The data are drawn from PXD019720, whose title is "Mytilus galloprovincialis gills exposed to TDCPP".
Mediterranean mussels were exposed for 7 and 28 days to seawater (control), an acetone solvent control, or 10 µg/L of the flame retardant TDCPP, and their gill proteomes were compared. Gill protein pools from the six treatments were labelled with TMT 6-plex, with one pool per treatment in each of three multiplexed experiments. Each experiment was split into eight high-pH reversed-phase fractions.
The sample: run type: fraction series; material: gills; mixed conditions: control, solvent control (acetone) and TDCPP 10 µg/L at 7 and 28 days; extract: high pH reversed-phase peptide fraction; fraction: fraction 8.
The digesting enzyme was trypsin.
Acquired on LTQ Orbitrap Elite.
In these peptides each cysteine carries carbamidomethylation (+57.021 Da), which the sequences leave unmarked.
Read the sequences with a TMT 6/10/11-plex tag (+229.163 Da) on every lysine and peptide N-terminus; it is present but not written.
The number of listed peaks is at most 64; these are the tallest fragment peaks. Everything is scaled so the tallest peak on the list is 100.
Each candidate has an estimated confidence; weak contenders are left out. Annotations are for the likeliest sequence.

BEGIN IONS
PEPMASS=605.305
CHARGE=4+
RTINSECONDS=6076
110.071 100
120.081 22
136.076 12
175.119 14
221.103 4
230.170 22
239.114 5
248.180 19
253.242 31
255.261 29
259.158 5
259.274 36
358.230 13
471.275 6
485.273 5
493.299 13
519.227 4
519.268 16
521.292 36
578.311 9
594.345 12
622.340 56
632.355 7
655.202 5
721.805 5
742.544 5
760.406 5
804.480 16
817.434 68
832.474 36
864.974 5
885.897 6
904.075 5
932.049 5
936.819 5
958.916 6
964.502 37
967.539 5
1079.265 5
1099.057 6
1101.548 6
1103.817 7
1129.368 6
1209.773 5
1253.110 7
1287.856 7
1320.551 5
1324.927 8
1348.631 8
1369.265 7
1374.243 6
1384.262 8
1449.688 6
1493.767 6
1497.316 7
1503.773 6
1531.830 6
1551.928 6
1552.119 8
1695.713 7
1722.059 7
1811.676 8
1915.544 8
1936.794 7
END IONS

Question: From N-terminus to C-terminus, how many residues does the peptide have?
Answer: Number of residues: 19.

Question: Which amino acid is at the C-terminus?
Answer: Arginine, written R.

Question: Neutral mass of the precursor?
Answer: With 1.00728 as the proton mass, (m/z − 1.00728) × 4 = 2417.191 Da.

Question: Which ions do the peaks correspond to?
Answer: y1 +R (175.12); y4 +NMV (519.27); y5 +I (632.36); y6 +Q (760.41); y7 +G (817.43); y8 +F (964.50); y9 +H (1101.55); y11 +SC (1348.63); y12 +T (1449.69); b2 +AG (358.23); b3 +Y (521.29); b4 +T (622.34); b6 +PL (832.47); b7^2 +H (485.27); a3 (493.30); a4 (594.35); a6 (804.48); int(HT-H2O) (221.10); int(HT) (239.11); immonium H (110.07); immonium F (120.08); immonium Y (136.08); cleaved tag (230.17)

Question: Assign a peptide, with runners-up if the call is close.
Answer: AGYTPLHTSCHFGQINMVR
Confidence: near certain, 99%
Runners-up: nothing close

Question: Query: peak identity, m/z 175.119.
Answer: The peak at m/z 175.119 is assigned to y1, which represents the last residue (R), charge 1+.